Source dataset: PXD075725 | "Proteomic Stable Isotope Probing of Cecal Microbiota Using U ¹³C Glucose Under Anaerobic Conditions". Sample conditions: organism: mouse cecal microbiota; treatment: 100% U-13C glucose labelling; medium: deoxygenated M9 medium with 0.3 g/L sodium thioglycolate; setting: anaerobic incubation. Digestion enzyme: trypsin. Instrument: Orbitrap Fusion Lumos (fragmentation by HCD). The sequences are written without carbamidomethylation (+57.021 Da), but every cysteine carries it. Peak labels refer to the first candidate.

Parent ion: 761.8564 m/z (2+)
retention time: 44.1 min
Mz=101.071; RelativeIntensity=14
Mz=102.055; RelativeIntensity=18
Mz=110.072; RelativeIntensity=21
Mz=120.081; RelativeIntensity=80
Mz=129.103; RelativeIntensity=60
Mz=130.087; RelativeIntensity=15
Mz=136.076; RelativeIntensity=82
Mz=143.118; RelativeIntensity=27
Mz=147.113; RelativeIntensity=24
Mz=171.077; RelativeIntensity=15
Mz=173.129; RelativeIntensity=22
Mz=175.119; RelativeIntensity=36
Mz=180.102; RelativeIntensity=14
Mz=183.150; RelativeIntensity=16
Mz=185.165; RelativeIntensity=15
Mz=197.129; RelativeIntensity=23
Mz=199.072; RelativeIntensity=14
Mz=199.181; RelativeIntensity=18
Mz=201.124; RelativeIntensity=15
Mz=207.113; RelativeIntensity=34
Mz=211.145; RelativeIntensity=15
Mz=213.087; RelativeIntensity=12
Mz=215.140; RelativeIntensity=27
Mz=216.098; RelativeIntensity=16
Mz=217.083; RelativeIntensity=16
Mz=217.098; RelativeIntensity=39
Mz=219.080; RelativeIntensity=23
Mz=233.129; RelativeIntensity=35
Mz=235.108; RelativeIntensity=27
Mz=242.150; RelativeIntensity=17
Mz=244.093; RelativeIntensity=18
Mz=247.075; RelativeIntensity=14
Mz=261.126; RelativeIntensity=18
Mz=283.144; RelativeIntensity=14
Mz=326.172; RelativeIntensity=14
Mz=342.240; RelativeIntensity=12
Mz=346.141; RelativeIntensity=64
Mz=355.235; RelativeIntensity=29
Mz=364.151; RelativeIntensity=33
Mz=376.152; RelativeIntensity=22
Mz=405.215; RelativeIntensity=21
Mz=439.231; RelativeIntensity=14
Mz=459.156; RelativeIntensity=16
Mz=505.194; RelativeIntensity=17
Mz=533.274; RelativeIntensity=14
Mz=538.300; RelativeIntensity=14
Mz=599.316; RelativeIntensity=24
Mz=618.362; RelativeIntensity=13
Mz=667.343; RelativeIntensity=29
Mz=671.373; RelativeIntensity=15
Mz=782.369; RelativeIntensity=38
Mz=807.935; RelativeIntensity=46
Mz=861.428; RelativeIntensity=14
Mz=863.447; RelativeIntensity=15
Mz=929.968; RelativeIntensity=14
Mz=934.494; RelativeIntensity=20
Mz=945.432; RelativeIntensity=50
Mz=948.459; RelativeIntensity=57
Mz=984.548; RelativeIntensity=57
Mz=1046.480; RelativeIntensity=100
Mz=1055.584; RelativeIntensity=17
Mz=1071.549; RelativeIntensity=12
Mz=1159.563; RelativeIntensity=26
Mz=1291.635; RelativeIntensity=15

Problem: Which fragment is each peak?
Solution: y1 175.119, y3 439.231, y4 538.300, y5 667.343, y6 782.369, y7 945.432, y8 1046.480, y9 1159.563, b2 235.108, b3 364.151, b2-H2O 217.098, b3-H2O 346.141, a2 207.113, immonium E 102.055, immonium F 120.081, immonium Y 136.076

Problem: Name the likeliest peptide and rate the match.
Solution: FSEITYDEVYTR - 0.99